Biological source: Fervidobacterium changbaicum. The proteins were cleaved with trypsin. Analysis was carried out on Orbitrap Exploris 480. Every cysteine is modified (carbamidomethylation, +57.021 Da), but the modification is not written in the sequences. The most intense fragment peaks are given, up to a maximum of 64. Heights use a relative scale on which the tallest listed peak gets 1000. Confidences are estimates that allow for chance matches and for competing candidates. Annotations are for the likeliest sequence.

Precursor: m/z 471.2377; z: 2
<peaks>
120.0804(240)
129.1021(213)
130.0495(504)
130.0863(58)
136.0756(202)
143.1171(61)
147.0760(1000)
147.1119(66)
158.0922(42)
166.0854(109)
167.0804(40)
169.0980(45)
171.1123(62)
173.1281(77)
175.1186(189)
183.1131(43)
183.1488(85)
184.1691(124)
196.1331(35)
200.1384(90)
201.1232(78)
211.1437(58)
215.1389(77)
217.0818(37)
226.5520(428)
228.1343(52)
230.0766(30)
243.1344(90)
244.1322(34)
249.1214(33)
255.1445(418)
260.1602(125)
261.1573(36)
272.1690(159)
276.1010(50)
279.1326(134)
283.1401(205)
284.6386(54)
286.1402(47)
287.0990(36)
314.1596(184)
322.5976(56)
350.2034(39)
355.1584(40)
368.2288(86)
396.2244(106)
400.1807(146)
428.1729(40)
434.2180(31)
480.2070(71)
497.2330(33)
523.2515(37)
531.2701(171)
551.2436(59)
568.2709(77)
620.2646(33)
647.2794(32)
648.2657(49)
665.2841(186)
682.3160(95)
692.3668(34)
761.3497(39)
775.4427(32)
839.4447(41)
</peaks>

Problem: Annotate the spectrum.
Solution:
y1 +Q 147.0760
y2 +I 260.1602
b2 +LG 171.1123
b3 +D 286.1402
b4 +N 400.1807
b5 +P 497.2330
b6 +A 568.2709
b7 +N 682.3160
y1-NH3 130.0495
y2-NH3 243.1344
b5-NH3 480.2070
b6-NH3 551.2436
b7-NH3 665.2841
a2 143.1171
internal-NPA 283.1401
internal-GDN 287.0990
internal-PANI 396.2244

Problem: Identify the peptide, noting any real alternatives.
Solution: {"LGDNPANIQ": "99%"}

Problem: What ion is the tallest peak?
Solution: At m/z 147.0760 the ion is y1, which denotes the last residue (Q), charge 1+.

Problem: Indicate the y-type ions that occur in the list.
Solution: y1 and y2.

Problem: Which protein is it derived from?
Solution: Rubrerythrin (CBS1_00155, A0ABX5QPG5), residues 63 to 71.

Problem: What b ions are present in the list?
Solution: b2, b3, b4, b5, b6 and b7.